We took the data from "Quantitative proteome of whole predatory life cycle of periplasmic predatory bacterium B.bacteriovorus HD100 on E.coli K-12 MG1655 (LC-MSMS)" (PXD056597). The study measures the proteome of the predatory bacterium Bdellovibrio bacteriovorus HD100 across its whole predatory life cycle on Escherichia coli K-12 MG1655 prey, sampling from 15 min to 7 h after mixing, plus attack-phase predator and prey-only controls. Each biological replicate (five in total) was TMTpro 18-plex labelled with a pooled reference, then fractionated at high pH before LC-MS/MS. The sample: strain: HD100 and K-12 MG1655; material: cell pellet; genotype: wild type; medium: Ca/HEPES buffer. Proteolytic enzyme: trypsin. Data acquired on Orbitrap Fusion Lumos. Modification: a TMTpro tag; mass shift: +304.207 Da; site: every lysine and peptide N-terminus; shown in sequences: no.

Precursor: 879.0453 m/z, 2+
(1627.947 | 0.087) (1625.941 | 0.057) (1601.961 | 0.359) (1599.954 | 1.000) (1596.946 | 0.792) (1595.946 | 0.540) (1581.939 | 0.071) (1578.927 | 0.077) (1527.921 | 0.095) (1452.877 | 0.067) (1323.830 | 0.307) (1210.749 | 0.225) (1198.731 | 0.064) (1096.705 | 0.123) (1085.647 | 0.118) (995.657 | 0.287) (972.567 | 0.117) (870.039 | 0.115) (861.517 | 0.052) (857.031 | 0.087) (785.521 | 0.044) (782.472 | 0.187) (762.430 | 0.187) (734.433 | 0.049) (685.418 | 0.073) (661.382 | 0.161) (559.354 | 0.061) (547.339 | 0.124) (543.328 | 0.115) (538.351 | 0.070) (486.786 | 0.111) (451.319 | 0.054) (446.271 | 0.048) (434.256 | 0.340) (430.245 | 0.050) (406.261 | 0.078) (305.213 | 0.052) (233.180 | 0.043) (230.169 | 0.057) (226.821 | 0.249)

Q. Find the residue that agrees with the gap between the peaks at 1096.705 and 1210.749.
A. The difference is 114.044, which corresponds to asparagine (N), residue mass 114.043.

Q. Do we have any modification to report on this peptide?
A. Nope.

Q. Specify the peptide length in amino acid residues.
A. 13 residues.

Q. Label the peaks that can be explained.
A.
446.271 → y4
559.354 → y5
785.521 → y7
995.657 → y9
1096.705 → y10
1210.749 → y11
1323.830 → y12
434.256 → b1
547.339 → b2
661.382 → b3
762.430 → b4
972.567 → b6
1085.647 → b7
1198.731 → b8
406.261 → a1
734.433 → a4
870.039 → prec-H2O++
305.213 → intact tag

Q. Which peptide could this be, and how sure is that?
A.
#1 EINTPILILSALR | 99%

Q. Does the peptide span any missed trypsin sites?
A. None were missed.

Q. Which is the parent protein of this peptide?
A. Two component response regulator (ragA, Q6MHZ0), residues 70 to 82.